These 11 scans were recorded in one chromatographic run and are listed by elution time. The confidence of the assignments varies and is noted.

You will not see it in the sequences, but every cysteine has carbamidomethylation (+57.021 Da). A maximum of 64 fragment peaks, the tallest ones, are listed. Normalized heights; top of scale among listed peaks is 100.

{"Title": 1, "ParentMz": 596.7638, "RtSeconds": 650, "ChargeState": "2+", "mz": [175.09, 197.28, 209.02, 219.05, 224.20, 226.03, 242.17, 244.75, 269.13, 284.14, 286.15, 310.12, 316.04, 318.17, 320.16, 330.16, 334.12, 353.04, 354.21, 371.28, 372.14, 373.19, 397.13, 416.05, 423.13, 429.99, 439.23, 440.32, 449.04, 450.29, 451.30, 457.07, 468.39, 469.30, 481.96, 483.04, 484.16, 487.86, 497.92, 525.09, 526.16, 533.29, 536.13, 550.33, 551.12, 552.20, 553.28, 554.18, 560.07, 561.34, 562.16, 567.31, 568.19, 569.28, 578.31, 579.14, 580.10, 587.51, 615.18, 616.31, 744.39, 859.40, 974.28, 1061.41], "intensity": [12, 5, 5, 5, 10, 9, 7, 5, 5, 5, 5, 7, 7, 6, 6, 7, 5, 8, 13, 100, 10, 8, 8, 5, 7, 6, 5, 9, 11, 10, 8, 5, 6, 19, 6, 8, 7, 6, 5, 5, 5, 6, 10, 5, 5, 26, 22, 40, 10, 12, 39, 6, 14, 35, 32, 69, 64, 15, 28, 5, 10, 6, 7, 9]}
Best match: MSDDEPKQDK (98%)
Matched peaks: b2 219.05, b3-H2O 316.04, b3 334.12, b4 449.04, y8 2+ 487.86, b5-H2O 560.07, b5 578.31, precursor-H2O 2+ 587.51, y5 615.18, y5 iso1 616.31, y6 744.39, y7 859.40, y8 974.28, y9 1061.41

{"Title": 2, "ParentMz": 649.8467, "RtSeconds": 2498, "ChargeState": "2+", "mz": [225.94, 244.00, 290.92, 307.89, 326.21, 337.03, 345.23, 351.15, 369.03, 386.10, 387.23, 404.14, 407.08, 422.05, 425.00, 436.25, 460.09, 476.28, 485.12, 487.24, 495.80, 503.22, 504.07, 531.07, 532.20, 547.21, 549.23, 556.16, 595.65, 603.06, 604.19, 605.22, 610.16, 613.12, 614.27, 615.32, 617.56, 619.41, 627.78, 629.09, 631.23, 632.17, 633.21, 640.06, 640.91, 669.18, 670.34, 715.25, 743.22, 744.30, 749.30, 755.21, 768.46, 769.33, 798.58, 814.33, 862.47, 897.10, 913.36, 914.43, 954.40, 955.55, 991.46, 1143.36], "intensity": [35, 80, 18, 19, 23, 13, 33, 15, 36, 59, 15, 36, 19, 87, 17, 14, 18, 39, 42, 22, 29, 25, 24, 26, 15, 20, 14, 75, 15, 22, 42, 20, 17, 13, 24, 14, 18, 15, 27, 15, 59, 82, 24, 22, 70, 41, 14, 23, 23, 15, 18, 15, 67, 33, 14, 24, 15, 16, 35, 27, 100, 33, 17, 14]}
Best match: STRGEVLAVGN(-nh3)GR (70%)
Matched peaks: b3 345.23, y4 386.10, y4 iso1 387.23, y5 485.12, a5 503.22, b5 531.07, y6 556.16, b6-NH3 613.12, precursor-H2O 2+ 640.91, y7 669.18, y7 iso1 670.34, a7 715.25, b7 743.22, b7 iso1 744.30, y8 768.46, y8 iso1 769.33, b8 814.33, b9 913.36, y10 954.40, y10 iso1 955.55

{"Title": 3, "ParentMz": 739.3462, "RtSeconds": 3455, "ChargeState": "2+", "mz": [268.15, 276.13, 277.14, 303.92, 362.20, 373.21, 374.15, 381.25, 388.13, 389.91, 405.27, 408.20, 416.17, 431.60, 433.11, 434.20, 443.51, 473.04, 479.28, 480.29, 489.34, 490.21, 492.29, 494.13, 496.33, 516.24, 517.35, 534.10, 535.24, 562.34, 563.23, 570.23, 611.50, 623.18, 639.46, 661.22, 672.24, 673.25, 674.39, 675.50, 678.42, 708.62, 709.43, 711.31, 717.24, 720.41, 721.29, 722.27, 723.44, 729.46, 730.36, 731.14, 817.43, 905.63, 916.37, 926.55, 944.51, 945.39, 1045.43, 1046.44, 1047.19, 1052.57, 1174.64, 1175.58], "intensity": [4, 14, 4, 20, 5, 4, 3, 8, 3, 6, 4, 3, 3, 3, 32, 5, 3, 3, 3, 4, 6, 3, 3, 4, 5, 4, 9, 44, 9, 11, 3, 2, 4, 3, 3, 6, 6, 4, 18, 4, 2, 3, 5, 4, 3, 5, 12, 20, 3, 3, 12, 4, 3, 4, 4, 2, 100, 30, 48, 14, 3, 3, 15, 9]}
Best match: (+26)-NYETPDAVEASQK (85%)
Matched peaks: a2 276.13, b2 303.92, y3 362.20, y4 or b3 433.11, b4-H2O 516.24, b4-NH3 517.35, b4 534.10, b4 iso1 535.24, y5 562.34, y5 iso1 563.23, y6 661.22, precursor-H2O 2+ 730.36, b7 817.43, b8 916.37, y9 944.51, y9 iso1 945.39, y10 1045.43, y10 iso1 1046.44, y11 1174.64, y11 iso1 1175.58

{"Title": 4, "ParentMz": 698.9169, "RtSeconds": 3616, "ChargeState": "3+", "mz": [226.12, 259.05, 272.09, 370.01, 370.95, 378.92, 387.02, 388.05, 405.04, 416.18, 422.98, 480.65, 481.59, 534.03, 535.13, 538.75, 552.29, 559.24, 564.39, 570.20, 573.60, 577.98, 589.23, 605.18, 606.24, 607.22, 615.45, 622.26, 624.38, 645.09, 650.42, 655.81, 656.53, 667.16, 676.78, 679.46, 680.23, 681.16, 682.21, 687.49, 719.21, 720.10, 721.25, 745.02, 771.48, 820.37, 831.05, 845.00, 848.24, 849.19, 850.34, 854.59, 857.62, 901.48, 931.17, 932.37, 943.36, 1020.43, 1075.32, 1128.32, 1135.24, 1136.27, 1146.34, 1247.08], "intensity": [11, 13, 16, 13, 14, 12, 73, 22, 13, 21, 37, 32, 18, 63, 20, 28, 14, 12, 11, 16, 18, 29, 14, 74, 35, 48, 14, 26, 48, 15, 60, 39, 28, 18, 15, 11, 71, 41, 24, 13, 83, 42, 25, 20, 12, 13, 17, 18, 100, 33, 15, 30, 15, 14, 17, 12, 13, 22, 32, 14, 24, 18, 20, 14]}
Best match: not identified

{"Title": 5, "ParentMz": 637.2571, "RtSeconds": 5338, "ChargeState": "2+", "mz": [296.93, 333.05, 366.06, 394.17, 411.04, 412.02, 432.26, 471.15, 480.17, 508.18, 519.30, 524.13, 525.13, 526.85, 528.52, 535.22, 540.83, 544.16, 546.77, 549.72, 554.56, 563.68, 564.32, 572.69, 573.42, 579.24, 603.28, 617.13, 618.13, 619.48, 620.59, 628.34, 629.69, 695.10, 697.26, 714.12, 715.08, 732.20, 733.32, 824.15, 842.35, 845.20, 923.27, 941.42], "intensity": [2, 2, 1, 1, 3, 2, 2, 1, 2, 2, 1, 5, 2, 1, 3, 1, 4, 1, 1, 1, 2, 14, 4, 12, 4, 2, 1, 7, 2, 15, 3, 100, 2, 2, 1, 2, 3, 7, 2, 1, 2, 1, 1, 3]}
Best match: EGQNLDFVGGAE, carrying a calcium ion in place of two protons (+37.947 Da) at an undetermined site (40%)
Matched peaks: b4-H2O 411.04, y5 432.26, b5-H2O 524.13, b5-H2O iso1 525.13, y6 579.24, precursor-H2O 2+ 628.34, b6 695.10, y7 732.20, y7 iso1 733.32, b7 842.35

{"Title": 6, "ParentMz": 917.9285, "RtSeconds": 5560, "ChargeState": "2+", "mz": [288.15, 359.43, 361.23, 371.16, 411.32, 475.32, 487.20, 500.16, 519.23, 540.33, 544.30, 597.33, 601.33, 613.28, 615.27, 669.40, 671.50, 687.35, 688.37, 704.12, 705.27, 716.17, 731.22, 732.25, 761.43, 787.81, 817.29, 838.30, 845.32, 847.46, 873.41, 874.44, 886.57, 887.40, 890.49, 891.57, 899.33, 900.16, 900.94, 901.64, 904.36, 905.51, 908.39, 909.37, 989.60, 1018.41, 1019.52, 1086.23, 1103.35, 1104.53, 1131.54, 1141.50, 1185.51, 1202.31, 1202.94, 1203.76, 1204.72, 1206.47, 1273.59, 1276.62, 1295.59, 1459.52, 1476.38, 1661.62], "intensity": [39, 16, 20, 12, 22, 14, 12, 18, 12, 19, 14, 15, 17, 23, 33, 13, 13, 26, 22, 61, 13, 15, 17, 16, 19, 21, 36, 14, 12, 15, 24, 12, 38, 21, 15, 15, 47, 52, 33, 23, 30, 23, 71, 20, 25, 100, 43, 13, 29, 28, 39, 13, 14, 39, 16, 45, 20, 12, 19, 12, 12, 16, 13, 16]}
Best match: (+26)-NGYNSAALNGDMNQALR (85%)
Matched peaks: y2 288.15, y4 487.20, y5 601.33, b6-H2O 615.27, b7-NH3 687.35, b7 704.12, b7 iso1 705.27, b8 817.29, y7 847.46, y8 904.36, y9 1018.41, y9 iso1 1019.52, b11 1103.35, y10 1131.54, y11-NH3 1185.51, a12 1206.47, y12 1273.59, b14-NH3 1459.52

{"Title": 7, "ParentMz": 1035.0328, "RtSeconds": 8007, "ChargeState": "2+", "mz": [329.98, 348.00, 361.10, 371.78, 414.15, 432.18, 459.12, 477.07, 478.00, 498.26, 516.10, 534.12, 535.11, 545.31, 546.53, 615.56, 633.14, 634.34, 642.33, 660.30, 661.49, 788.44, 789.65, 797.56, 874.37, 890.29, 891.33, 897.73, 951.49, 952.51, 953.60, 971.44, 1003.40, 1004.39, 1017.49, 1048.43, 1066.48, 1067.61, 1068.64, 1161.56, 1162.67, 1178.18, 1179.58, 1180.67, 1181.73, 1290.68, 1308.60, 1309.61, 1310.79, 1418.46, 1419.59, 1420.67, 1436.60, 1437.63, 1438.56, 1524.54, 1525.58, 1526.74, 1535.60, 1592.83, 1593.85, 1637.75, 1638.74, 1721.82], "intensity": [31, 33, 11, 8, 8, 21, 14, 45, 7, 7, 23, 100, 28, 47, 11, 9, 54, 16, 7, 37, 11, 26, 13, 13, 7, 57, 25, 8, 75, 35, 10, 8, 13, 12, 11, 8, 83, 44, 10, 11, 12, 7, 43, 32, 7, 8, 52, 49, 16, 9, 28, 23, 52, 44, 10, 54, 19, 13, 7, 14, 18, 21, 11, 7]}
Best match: (fo)-FTAEGVQEIDYKDIATLK (85%)
Matched peaks: b3-H2O 329.98, b3 348.00, y3 361.10, y4-H2O 414.15, y4 432.18, b4-H2O 459.12, b4 477.07, b4 iso1 478.00, b5-H2O 516.10, b5 534.12, b5 iso1 535.11, y5 545.31, b6 633.14, b6 iso1 634.34, y6-H2O 642.33, y6 660.30, y6 iso1 661.49, y7 788.44, b8 890.29, b8 iso1 891.33, y8 951.49, y8 iso1 952.51, b9 1003.40, y9-H2O 1048.43, y9 1066.48, y9 iso1 1067.61, y10-H2O 1161.56, y10 1179.58, y10 iso1 1180.67, y11-H2O 1290.68, y11 1308.60, y11 iso1 1309.61, y12-NH3 1419.59, y12-NH3 iso1 1420.67, y12 1436.60, y12 iso1 1437.63, b13 1524.54, b13 iso1 1525.58, y13 1535.60, y14 1592.83, b14 1637.75, b14 iso1 1638.74, y15 1721.82

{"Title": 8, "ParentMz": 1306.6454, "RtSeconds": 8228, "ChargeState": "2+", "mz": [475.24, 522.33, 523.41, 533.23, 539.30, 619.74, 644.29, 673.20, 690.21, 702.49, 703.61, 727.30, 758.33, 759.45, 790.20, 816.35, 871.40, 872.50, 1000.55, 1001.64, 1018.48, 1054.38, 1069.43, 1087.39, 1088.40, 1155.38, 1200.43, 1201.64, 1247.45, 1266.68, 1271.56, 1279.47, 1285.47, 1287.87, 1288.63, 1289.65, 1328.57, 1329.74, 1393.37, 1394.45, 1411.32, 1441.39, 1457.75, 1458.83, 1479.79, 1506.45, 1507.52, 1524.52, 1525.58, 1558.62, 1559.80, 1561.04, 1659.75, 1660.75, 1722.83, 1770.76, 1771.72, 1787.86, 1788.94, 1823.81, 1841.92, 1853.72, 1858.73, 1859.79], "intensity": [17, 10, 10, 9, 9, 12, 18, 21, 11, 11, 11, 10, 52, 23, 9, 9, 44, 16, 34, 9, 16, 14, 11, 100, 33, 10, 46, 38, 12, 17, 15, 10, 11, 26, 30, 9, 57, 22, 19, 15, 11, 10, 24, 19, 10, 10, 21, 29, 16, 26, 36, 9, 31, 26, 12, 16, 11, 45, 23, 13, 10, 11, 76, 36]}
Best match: not identified

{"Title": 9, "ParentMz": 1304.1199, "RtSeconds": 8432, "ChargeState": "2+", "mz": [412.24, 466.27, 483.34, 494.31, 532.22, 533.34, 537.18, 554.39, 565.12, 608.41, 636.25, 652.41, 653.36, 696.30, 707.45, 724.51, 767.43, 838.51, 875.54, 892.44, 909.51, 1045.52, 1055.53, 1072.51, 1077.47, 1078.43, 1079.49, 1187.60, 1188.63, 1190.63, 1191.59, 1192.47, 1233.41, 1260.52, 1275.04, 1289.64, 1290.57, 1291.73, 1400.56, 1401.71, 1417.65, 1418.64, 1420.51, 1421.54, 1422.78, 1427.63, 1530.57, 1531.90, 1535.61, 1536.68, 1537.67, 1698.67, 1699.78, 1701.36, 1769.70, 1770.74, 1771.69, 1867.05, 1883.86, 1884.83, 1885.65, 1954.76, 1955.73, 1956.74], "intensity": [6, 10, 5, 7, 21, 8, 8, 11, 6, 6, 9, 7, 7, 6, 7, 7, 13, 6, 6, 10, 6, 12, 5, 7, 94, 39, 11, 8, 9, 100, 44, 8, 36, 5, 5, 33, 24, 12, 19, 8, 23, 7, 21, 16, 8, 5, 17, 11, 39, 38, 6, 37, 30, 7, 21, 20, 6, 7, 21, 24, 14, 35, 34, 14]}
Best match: AAPENAVANAYDMVIN(-nh3)GYEVGGGSVR (65%)
Matched peaks: b5-NH3 466.27, b5 483.34, y6 532.22, y6 iso1 533.34, b6-NH3 537.18, b6 554.39, b7-NH3 636.25, b7 653.36, a8 696.30, b8-NH3 707.45, b8 724.51, b9 838.51, b10-NH3 892.44, b10 909.51, b11-NH3 1055.53, b11 1072.51, y11 1077.47, y11 iso1 1078.43, b12 1187.60, y12 1190.63, y12 iso1 1191.59, y24 2+ 1233.41, y13 1289.64, y13 iso1 1290.57, b14-NH3 1400.56, b14-NH3 iso1 1401.71, b14 1417.65, b14 iso1 1418.64, y14 1420.51, y14 iso1 1421.54, b15 1530.57, y15 1535.61, y15 iso1 1536.68, y16 1698.67, y16 iso1 1699.78, y17 1769.70, y17 iso1 1770.74, y18 1883.86, y18 iso1 1884.83, y19 1954.76, y19 iso1 1955.73

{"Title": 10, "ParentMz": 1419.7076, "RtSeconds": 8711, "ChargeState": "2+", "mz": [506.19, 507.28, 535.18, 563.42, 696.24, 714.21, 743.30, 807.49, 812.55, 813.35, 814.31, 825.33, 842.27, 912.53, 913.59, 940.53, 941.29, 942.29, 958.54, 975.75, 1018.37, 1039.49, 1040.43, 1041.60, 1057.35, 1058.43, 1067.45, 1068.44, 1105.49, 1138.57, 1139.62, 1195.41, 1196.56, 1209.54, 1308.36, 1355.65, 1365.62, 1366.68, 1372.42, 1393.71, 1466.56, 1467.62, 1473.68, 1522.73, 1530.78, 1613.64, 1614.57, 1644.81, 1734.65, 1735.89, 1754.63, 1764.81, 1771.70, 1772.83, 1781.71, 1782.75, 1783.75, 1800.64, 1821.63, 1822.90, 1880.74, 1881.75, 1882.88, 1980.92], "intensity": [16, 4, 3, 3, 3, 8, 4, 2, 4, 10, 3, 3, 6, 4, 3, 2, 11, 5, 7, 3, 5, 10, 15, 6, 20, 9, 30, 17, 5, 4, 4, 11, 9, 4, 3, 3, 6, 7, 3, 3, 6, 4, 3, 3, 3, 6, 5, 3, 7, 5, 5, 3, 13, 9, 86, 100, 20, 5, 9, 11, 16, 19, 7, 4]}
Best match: VQNTN(-nh3)GVYVVPAFTGLGAPYWDPYAR (15%); VQN(-nh3)TNGVYVVPAFTGLGAPYWDPYAR (15%); VQ(-nh3)NTNGVYVVPAFTGLGAPYWDPYAR (5%)
The doubt is over which residue is modified.
Matched peaks for the first candidate: y4 506.19, y4 iso1 507.28, b7 696.24, b8-NH3 842.27, b9-NH3 941.29, b9-NH3 iso1 942.29, b10-H2O 1039.49, b10-NH3 1040.43, b10-NH3 iso1 1041.60, b10 1057.35, b10 iso1 1058.43, y8 1067.45, y8 iso1 1068.44, y9 1138.57, y10 1195.41, y10 iso1 1196.56, y11 1308.36, b13-NH3 1355.65, y12 1365.62, b13 1372.42, y13 1466.56, y13 iso1 1467.62, b14 1473.68, b15 1530.78, y14 1613.64, y14 iso1 1614.57, b18-NH3 1754.63, y16-NH3 1764.81, b18 1771.70, b18 iso1 1772.83, y16 1781.71, y16 iso1 1782.75, y17 1880.74, y17 iso1 1881.75

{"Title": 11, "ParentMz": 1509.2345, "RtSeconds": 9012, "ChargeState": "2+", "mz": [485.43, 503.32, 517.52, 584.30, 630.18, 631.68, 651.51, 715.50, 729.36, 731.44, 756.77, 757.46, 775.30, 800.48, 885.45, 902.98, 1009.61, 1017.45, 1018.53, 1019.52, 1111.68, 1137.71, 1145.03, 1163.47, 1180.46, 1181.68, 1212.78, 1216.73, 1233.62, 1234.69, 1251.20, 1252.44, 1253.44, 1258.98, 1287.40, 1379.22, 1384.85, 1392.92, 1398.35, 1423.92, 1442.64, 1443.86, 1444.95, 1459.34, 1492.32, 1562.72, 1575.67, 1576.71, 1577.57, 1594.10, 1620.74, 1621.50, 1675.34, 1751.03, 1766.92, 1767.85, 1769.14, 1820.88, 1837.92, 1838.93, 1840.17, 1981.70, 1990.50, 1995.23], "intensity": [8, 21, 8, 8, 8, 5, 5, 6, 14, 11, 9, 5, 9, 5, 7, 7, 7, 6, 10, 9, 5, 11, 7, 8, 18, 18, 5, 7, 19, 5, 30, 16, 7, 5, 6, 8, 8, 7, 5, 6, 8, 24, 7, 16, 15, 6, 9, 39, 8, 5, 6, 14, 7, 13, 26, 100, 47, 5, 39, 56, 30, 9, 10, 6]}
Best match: (fo)-GMNTAVGDEGGYAPNLGSNAEALAVIAEAVK (30%)
Matched peaks: b5 503.32, b6-H2O 584.30, y7 729.36, y8 800.48, b11 1017.45, b12-NH3 1163.47, b12 1180.46, y15 1442.64, b16 1575.67, y18 1766.92, y19-NH3 1820.88, y19 1837.92

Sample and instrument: Organism(s): Escherichia coli. The study compares the proteome of Escherichia coli in exponential growth in LB with cells that were suddenly shifted to carbon-free M9 salts for 4 hours. Each condition has two biological replicates, analysed label-free. Protease: trypsin. Instrument: LTQ Orbitrap Elite, CID. Fragment m/z values are accurate only to about 0.5.